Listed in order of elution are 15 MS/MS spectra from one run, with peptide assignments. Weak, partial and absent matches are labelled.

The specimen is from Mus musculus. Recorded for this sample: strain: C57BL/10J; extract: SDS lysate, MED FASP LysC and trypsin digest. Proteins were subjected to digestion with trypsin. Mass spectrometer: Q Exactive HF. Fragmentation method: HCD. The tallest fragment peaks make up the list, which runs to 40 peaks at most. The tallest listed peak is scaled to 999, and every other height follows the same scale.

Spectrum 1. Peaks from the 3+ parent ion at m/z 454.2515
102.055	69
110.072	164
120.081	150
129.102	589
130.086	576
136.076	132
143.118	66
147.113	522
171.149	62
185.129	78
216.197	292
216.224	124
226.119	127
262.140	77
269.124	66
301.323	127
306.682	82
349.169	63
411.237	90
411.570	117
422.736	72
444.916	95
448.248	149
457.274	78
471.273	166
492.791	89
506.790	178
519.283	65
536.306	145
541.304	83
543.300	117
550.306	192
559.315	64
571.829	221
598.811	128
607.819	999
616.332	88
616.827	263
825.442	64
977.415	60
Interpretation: ERLGRMVVASDK - 99%
Peaks accounted for:
mz,ion
102.06,a(1)
129.10,y(1)-H2O
130.09,y(1)-NH3
147.11,y(1)
262.14,y(2)
269.12,b(2)-NH3
306.68,b(5)^2+
349.17,y(3)
411.24,y(11)^3+
411.57,y(11)^3+ isotope
448.25,prec-H2O^3+
471.27,b(8)^2+
506.79,b(9)^2+
519.28,y(5)
541.30,b(10)-H2O^2+
550.31,b(10)^2+
598.81,b(11)-H2O^2+
607.82,b(11)^2+
825.44,b(7)-NH3

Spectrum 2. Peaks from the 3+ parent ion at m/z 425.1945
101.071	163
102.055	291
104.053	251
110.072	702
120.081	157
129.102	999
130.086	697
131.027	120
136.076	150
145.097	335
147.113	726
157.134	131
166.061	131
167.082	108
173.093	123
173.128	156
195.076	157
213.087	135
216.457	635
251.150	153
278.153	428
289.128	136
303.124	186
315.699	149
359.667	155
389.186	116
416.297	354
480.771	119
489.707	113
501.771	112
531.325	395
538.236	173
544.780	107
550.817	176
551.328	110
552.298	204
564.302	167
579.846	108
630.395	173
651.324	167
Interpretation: QENNHLMEMK - 90%
Peaks accounted for:
mz,ion
101.07,a(1)
102.06,imm E
104.05,imm M
110.07,imm H
129.10,y(1)-H2O
130.09,y(1)-NH3
147.11,y(1)
278.15,y(2)
303.12,b(5)-H2O^2+
359.67,b(6)-H2O^2+
389.19,y(3)-H2O
489.71,b(8)-H2O^2+
538.24,y(4)
651.32,y(5)

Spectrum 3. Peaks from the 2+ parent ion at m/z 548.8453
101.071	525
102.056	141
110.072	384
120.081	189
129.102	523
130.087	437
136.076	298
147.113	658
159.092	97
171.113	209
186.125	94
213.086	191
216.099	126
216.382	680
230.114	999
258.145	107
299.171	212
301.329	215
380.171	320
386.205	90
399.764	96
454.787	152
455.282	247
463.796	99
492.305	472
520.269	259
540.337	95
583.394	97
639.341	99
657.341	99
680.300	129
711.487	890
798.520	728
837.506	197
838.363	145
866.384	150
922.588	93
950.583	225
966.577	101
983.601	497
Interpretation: IGQSPVRVLK - 99%
Peaks accounted for:
mz,ion
101.07,imm Q
129.10,y(1)-H2O
130.09,y(1)-NH3
147.11,y(1)
171.11,b(2)
216.10,QS internal
299.17,b(3)
386.21,b(4)
399.76,y(7)^2+
454.79,y(8)-H2O^2+
455.28,y(8)-NH3^2+
463.80,y(8)^2+
492.31,y(9)^2+
540.34,prec-NH3^2+
711.49,y(6)
798.52,y(7)
922.59,a(9)
950.58,b(9)
966.58,y(9)-NH3
983.60,y(9)

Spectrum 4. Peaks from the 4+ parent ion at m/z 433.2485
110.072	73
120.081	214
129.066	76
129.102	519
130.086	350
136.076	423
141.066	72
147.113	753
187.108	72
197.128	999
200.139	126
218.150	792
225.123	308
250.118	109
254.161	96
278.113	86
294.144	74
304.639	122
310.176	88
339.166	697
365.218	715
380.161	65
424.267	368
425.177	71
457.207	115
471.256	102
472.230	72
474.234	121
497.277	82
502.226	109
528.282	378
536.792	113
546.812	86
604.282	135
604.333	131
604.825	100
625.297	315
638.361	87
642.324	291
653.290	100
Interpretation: RPLGVDVQRGIGTAYK - 90%
Peaks accounted for:
mz,ion
129.10,y(1)-H2O
130.09,y(1)-NH3
136.08,imm Y
147.11,y(1)
254.16,b(2)
310.18,y(2)
424.27,b(4)
497.28,y(9)^2+
546.81,y(10)^2+
638.36,b(6)

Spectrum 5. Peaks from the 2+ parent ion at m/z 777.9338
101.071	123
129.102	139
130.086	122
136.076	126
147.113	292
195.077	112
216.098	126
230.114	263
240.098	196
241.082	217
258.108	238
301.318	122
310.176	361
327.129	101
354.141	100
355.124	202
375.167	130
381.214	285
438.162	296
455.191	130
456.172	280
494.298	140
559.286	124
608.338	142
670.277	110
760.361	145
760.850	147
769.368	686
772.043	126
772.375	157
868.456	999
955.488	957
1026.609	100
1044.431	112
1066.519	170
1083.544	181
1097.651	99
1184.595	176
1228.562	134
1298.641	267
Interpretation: SEAGLAGAPARAVSAVK - 60%
Peaks accounted for:
mz,ion
129.10,y(1)-H2O
130.09,y(1)-NH3
147.11,y(1)
327.13,b(4)-H2O
1026.61,y(11)
1097.65,y(12)
Likely also present: QENTQSPYNLAYK (2+, m/z 778.37): b(2) 258.11, y(2) 310.18, y(3) 381.21, y(4) 494.30, y(5) 608.34, y(7) 868.46, y(8) 955.49, y(9) 1083.54, y(10) 1184.60, y(11) 1298.64

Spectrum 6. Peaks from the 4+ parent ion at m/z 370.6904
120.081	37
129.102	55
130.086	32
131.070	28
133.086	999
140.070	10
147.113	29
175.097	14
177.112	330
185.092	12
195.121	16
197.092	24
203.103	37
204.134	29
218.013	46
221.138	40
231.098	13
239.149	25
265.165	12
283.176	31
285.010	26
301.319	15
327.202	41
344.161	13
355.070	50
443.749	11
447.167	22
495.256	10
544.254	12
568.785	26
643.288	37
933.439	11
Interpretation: ITEFCHRFLEGK - 90%
Peaks accounted for:
mz,ion
120.08,imm F
129.10,y(1)-H2O
130.09,y(1)-NH3
147.11,y(1)
204.13,y(2)
443.75,y(7)^2+
495.26,y(8)^2+
568.79,y(9)^2+

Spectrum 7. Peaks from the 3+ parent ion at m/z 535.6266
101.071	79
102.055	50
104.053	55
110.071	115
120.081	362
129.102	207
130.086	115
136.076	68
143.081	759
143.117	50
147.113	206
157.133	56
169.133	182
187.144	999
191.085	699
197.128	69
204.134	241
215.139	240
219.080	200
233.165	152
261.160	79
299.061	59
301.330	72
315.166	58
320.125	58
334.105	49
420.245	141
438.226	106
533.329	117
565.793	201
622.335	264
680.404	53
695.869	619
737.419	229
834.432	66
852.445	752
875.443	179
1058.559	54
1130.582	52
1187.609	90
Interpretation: TLFLAVRVENEEGK - 90%
Peaks accounted for:
mz,ion
102.06,imm E
120.08,imm F
129.10,y(1)-H2O
130.09,y(1)-NH3
147.11,y(1)
187.14,a(2)
197.13,b(2)-H2O
204.13,y(2)
215.14,b(2)
233.17,LF-CO internal
261.16,LF internal
315.17,y(3)-H2O
565.79,y(10)^2+
622.34,y(11)^2+
695.87,y(12)^2+
1130.58,y(10)
Likely also present: SMDGFLSSVK (2+, m/z 535.76): b(2) 219.08, b(3) 334.11, y(4) 420.25, y(5) 533.33, y(7) 737.42, y(8) 852.45

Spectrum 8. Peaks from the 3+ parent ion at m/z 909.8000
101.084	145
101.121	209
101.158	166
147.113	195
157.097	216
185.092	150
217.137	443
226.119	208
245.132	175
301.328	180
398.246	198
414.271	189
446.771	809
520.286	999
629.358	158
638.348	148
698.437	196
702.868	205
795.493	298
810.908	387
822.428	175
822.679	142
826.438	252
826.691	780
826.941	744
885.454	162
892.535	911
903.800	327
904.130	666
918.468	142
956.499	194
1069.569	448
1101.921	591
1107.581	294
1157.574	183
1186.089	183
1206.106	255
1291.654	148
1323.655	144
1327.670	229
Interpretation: EGRIRGAALDVHESEPFSFSQGPLK - 90%
Peaks accounted for:
mz,ion
147.11,y(1)
414.27,y(4)
520.29,b(10)^2+
629.36,y(6)
638.35,b(12)^2+
702.87,b(13)^2+
810.91,b(15)^2+
903.80,prec-H2O^3+
904.13,prec-NH3^3+
1107.58,y(10)
1157.57,b(21)^2+
1323.66,y(12)

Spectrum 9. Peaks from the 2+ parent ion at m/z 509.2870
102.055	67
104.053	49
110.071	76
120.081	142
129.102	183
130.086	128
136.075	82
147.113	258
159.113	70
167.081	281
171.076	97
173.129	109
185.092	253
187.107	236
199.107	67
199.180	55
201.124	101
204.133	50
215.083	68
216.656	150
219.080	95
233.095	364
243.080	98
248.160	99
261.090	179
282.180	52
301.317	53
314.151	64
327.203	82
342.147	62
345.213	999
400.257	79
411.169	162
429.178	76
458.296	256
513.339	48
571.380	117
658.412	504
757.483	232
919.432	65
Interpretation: EMVSLLPTK - 99%
Peaks accounted for:
mz,ion
102.06,a(1)
104.05,imm M
129.10,y(1)-H2O
130.09,y(1)-NH3
147.11,y(1)
159.11,VS-CO internal
173.13,SL-CO internal
187.11,VS internal
199.11,PT internal
201.12,SL internal
233.10,a(2)
243.08,b(2)-H2O
248.16,y(2)
261.09,b(2)
327.20,y(3)-H2O
342.15,b(3)-H2O
345.21,y(3)
429.18,b(4)-H2O
458.30,y(4)
571.38,y(5)
658.41,y(6)
757.48,y(7)

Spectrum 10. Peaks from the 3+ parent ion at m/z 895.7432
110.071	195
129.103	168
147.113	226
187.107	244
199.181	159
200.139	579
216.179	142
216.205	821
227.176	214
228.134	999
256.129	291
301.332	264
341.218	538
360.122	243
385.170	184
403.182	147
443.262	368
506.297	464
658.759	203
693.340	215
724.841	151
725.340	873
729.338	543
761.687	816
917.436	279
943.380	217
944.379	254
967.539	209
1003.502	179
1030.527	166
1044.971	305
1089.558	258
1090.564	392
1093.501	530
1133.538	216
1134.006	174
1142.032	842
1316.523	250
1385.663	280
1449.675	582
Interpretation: VSSEPPPLSLAGPHPGMGDAANHMGQM - 60%
Peaks accounted for:
mz,ion
110.07,imm H
187.11,b(2)
256.13,b(3)-H2O
385.17,b(4)-H2O
403.18,b(4)
658.76,y(13)^2+
1044.97,y(21)^2+
1093.50,y(22)^2+
1142.03,y(23)^2+
1316.52,y(13)

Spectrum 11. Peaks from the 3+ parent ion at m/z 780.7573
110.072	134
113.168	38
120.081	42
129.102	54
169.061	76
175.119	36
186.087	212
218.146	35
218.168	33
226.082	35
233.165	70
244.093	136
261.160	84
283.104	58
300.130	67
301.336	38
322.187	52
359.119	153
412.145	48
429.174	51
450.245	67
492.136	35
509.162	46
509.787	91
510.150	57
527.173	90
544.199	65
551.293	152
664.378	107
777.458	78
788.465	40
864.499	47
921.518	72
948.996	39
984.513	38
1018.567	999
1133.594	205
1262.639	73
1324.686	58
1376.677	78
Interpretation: LFIATAVDGKPEYFPTISSRK - 60%
Peaks accounted for:
mz,ion
120.08,imm F
129.10,y(1)-H2O
233.17,a(2)
261.16,b(2)
788.47,y(7)
1324.69,y(11)
Likely also present: GQNEDPGSLLTQFR (2+, m/z 781.38): y(1) 175.12, b(2) 186.09, b(3) 300.13, y(2) 322.19, b(4) 429.17, y(3) 450.25, b(5) 544.20, y(4) 551.29, y(5) 664.38, y(6) 777.46, y(7) 864.50, y(8) 921.52, y(9) 1018.57, y(10) 1133.59, y(11) 1262.64, y(12) 1376.68

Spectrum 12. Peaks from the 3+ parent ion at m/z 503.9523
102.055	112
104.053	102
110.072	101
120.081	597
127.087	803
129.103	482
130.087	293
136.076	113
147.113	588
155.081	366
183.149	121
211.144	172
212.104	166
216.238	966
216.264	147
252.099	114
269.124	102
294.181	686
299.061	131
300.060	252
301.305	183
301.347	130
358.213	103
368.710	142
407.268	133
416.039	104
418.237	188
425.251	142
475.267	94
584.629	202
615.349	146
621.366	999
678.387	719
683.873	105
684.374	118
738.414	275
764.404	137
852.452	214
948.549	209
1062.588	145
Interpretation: GPNPRELLEPLFK - 99%
Peaks accounted for:
mz,ion
102.06,imm E
120.08,imm F
127.09,a(2)
129.10,y(1)-H2O
130.09,y(1)-NH3
147.11,y(1)
155.08,b(2)
183.15,PL-CO internal
211.14,PL internal
212.10,PN internal
252.10,b(3)-NH3
269.12,b(3)
294.18,y(2)
358.21,PLF internal
407.27,y(3)
615.35,y(5)-H2O
621.37,y(10)^2+
678.39,y(11)^2+
738.41,PRELLE internal
764.40,b(7)

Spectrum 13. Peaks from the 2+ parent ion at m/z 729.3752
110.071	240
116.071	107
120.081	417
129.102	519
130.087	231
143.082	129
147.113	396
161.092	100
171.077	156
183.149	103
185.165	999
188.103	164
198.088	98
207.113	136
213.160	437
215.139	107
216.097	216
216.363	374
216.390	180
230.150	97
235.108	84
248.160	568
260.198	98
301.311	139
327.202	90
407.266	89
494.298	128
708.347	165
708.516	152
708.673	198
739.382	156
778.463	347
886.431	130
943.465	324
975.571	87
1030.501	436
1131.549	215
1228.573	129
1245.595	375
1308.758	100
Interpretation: LVNTSGFNMSFLK - 99%
Peaks accounted for:
mz,ion
120.08,imm F
129.10,y(1)-H2O
130.09,y(1)-NH3
147.11,y(1)
185.17,a(2)
188.10,NT-CO internal
198.09,NT-H2O internal
207.11,SF-CO internal
213.16,b(2)
216.10,NT internal
235.11,SF internal
260.20,y(2)
327.20,b(3)
407.27,y(3)
494.30,y(4)
739.38,y(6)
943.47,y(8)
1030.50,y(9)
1131.55,y(10)
1228.57,y(11)-NH3
1245.60,y(11)

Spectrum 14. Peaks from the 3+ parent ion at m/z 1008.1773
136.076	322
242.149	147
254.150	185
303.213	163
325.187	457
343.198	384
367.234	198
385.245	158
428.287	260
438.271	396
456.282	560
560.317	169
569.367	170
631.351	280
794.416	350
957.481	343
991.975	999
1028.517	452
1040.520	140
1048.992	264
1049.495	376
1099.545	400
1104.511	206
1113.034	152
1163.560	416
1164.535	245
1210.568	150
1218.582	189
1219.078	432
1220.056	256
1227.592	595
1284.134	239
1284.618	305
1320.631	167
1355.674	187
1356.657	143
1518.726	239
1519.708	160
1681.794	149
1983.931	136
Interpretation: LGLTAIQTQNPGFYYQQAAYYAQERK - 99%
Peaks accounted for:
mz,ion
136.08,imm Y
242.15,IQ internal
303.21,y(2)
325.19,IQT-H2O internal
343.20,IQT internal
367.23,b(4)-H2O
385.25,b(4)
428.29,a(5)
438.27,b(5)-H2O
456.28,b(5)
560.32,y(4)
569.37,b(6)
631.35,y(5)
794.42,y(6)
957.48,y(7)
991.98,y(16)^2+
1028.52,y(8)
1048.99,y(17)^2+
1049.50,y(17)^2+ isotope
1099.55,y(9)
1104.51,y(18)-NH3^2+
1113.03,y(18)^2+
1163.56,y(19)^2+
1210.57,y(10)-NH3
1218.58,y(20)-H2O^2+
1219.08,y(20)-NH3^2+
1284.13,y(21)^2+
1355.67,y(11)
1518.73,y(12)
1681.79,y(13)

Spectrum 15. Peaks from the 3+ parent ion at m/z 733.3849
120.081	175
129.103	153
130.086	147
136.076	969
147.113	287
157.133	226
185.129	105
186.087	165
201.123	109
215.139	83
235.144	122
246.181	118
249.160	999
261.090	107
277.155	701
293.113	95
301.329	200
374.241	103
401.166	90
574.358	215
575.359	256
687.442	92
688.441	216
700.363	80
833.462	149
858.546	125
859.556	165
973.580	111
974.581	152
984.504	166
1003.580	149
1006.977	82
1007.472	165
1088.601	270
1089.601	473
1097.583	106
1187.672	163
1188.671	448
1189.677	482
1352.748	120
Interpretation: GQEFAPTSVAIIGHSMGGLVAR - 60%
Peaks accounted for:
mz,ion
120.08,imm F
186.09,b(2)
833.46,y(17)^2+
984.50,y(10)
1097.58,y(11)